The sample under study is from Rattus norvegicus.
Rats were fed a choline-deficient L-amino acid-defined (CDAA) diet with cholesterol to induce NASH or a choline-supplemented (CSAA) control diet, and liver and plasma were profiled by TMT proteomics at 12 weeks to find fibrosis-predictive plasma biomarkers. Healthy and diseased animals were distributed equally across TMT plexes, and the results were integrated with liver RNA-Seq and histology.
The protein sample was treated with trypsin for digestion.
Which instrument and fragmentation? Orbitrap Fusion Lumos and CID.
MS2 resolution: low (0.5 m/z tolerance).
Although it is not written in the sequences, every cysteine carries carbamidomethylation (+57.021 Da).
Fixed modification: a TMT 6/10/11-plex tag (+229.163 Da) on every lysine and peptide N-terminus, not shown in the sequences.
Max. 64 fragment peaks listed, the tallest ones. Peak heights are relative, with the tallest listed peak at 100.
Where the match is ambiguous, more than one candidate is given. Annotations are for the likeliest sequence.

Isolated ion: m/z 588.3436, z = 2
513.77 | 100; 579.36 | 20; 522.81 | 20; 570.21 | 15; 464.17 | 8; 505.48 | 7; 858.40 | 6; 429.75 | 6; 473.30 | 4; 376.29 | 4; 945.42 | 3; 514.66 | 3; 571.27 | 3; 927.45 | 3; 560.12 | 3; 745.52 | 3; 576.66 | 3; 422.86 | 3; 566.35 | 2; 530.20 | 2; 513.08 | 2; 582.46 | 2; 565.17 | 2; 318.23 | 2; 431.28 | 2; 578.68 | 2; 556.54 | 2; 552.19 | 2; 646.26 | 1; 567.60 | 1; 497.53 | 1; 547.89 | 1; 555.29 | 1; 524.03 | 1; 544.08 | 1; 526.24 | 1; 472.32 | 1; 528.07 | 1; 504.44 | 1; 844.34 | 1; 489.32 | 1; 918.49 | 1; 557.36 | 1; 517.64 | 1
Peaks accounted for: 318.23 is y3, 530.20 is b3, 858.40 is b6, 945.42 is b7, 927.45 is b7-H2O, 579.36 is parent-H2O²⁺
Best candidate: NSVSQISVL
Estimated probability: 70%
Measured neutral mass: 1174.673 Da